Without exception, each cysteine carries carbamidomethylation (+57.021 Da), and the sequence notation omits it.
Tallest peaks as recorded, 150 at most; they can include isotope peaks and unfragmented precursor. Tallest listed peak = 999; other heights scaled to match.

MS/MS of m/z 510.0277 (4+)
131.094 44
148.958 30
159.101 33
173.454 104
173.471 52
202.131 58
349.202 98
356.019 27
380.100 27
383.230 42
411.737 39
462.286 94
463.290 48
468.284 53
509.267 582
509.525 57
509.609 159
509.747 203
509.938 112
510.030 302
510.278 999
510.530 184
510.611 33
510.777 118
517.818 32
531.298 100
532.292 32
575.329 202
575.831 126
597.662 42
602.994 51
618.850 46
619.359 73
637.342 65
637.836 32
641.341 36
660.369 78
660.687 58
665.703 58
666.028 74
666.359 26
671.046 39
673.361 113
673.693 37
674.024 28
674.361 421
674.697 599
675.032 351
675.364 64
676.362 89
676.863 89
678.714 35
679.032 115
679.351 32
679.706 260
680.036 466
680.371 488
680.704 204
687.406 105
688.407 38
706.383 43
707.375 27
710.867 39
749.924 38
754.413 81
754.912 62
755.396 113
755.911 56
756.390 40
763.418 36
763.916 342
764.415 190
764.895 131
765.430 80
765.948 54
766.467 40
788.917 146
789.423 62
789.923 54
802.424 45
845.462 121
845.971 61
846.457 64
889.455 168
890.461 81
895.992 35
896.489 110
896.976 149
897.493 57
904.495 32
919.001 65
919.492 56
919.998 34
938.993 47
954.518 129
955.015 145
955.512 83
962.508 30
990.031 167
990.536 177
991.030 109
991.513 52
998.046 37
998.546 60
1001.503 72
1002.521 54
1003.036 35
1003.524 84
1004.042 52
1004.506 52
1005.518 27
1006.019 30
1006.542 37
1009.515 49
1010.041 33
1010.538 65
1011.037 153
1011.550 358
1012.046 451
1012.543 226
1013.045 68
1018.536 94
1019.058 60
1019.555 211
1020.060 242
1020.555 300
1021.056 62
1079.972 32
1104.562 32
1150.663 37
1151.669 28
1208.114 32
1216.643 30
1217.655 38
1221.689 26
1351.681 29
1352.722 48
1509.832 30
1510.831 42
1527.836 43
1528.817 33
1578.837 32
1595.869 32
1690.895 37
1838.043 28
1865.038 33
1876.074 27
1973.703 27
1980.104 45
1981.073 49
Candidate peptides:
* VMVPSRDSDVIGFRLFAK (99%)
PTMs: none; Elemental formula: C92H149N25O25S; Precursor mass error: -3.0 ppm; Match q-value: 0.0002; Organism: Mus musculus; Neutral mass: 2036.082 Da
Annotated peaks:
m/z 131.09: z1
m/z 202.13: z2
m/z 349.20: z3
m/z 462.29: z4
m/z 383.23: z6²⁺
m/z 411.74: z7²⁺
m/z 468.28: z8²⁺
m/z 517.82: z9²⁺
m/z 575.33: z10²⁺
m/z 618.85: z11²⁺
m/z 754.41: z13²⁺
m/z 532.29: z14³⁺
m/z 895.99: z16²⁺
m/z 597.66: z16³⁺
m/z 641.34: z17³⁺
m/z 531.30: c5
m/z 687.41: c6
m/z 802.42: c7
m/z 889.46: c8
m/z 1216.64: c11
m/z 637.34: c12²⁺
m/z 710.87: c13²⁺
m/z 788.92: c14²⁺
m/z 845.46: c15²⁺
m/z 919.00: c16²⁺
m/z 954.52: c17²⁺
m/z 463.29: z4+H
m/z 766.47: z6+H
m/z 1150.66: z10+H
m/z 1352.72: z12+H
m/z 1595.87: z14+H
m/z 510.03: precursor⁴⁺
m/z 679.71: precursor³⁺
m/z 1019.06: precursor²⁺
m/z 575.83: z10²⁺ isotope
m/z 680.04: precursor³⁺ isotope
m/z 680.37: precursor³⁺ 2nd isotope
m/z 680.70: precursor³⁺ 3rd isotope
m/z 688.41: c6 isotope
m/z 754.91: z13²⁺ isotope
m/z 789.42: c14²⁺ isotope
m/z 789.92: c14²⁺ 2nd isotope
m/z 845.97: c15²⁺ isotope
m/z 890.46: c8 isotope
m/z 955.02: c17²⁺ isotope
m/z 955.51: c17²⁺ 2nd isotope
m/z 1151.67: z10+H isotope
m/z 1217.66: c11 isotope

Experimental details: Origin (species): Mus musculus. Sample conditions: run type: fraction series; strain: C57BL/6; material: hippocampus; extract: synaptosome fraction; treatment: DSSO cross-linking; fraction: SCX fraction 18. Peptides were generated by digestion with trypsin. Instrument: LTQ Orbitrap Elite, ETD.